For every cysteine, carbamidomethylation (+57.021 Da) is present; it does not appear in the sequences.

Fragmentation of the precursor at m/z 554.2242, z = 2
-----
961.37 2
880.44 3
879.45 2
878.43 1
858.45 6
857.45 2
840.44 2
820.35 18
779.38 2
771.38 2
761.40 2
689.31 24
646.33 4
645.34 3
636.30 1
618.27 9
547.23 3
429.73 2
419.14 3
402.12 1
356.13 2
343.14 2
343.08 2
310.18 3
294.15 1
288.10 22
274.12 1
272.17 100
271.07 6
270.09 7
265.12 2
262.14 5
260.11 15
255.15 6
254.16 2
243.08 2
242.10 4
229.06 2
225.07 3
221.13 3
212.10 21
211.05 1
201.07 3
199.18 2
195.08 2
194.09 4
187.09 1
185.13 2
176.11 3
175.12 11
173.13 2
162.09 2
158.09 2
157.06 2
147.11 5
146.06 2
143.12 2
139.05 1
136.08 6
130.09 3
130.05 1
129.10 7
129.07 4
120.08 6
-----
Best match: [Acetyl]-NMMAACDPR
Confidence: more likely than not
Other candidates: -
Matched peaks:
129.07: a1
157.06: b1
158.09: y1-NH3
175.12: y1
254.16: y2-H2O
255.15: y2-NH3
260.11: a2
270.09: b2-H2O
271.07: b2-NH3
272.17: y2
274.12: MAA internal
288.10: b2
402.12: b3-NH3
419.14: b3
547.23: y4
618.27: y5
689.31: y6
820.35: y7

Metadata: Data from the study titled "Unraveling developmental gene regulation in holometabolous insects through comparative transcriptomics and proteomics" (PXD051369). The biological material was derived from Bombyx mori. The sample: material: whole animal; time: pupa, day 3 post-pupation; stage: pupa. Enzyme: trypsin. The instrument in this experiment was Orbitrap Exploris 480; ions were fragmented by HCD.